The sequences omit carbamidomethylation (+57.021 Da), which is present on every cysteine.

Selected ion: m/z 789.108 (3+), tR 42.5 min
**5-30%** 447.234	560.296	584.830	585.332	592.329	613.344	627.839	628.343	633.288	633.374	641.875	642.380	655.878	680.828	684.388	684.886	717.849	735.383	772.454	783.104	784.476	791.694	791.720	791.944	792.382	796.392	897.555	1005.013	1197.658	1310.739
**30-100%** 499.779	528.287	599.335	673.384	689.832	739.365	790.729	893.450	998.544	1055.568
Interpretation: MKLNIALLAGDGIGPEVINEAVK [probable, 90%]
Mods: none
Chemical formula: C105H181N27O32S
Calculated mass: 2364.3087 Da
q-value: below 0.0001
Precursor neutral mass: 2364.302 Da
Peaks accounted for: 560.296 = y5, 673.384 = y6, 772.454 = y7, 998.544 = y9, 499.779 = y9(2+), 1055.568 = y10, 528.287 = y10(2+), 584.830 = y11(2+), 613.344 = y12(2+), 784.476 = b7, 897.555 = b8, 1197.658 = b12, 599.335 = b12(2+), 1310.739 = b13, 655.878 = b13(2+), 684.388 = b14(2+), 783.104 = parent-H2O(3+)

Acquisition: Source species: Flavobacterium sp. F52. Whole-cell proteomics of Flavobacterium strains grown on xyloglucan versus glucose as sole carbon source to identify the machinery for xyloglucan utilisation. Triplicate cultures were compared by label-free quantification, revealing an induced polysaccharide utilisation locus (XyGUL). Sample details: strain: DSM2064 (UW101); material: whole cells; medium: minimal A medium with glucose. The protease used was trypsin. Instrument of acquisition: Orbitrap Fusion.